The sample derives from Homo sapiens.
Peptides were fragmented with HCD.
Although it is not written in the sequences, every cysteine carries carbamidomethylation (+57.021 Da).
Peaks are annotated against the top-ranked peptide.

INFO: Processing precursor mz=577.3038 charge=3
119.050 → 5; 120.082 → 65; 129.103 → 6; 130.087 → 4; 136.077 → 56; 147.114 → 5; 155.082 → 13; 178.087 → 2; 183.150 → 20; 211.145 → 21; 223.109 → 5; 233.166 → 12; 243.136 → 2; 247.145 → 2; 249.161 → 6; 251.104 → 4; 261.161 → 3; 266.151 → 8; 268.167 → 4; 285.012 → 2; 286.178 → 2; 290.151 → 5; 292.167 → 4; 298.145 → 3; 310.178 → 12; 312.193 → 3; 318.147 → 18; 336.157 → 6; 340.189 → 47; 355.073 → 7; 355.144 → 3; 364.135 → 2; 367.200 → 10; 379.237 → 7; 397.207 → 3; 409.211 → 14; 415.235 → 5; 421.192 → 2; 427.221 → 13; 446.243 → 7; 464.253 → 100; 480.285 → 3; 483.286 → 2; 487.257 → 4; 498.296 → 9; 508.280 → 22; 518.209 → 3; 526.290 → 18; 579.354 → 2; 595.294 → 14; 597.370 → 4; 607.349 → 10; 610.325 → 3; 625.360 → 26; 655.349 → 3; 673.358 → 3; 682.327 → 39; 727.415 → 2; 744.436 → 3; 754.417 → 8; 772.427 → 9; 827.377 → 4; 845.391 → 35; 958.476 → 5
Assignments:
  147.114 y(1) +K
  310.178 y(2) +Y
  367.200 y(3) +G
  464.253 y(4) +P
  595.294 y(5) +M
  682.327 y(6) +S
  845.391 y(7) +Y
  958.476 y(8) +I
  211.145 b(2) +PL
  340.189 b(3) +E
  427.221 b(4) +S
  526.290 b(5) +V
  625.360 b(6) +V
  772.427 b(7) +F
  129.103 y(1)-H2O
  130.087 y(1)-NH3
  292.167 y(2)-H2O
  446.243 y(4)-H2O
  827.377 y(7)-H2O
  409.211 b(4)-H2O
  508.280 b(5)-H2O
  607.349 b(6)-H2O
  754.417 b(7)-H2O
  183.150 a(2)
  312.193 a(3)
  498.296 a(5)
  744.436 a(7)
  155.082 internal-PG
  223.109 internal-YS-CO
  233.166 internal-FI-CO
  243.136 internal-LE
  247.145 internal-VF
  251.104 internal-YS
  261.161 internal-FI
  268.167 internal-SVV-H2O
  286.178 internal-SVV
  318.147 internal-PGY
  120.082 F immonium
  136.077 Y immonium
Top hit: PLESVVFIYSMPGYK, 99%
Molecular formula: C83H124N16O22S | Error: +5.7 ppm | Source protein: Twinfilin-2 (TWF2, Q6IBS0) | Position in protein: 249-263 | Species: Homo sapiens | Precursor neutral mass: 1728.890 Da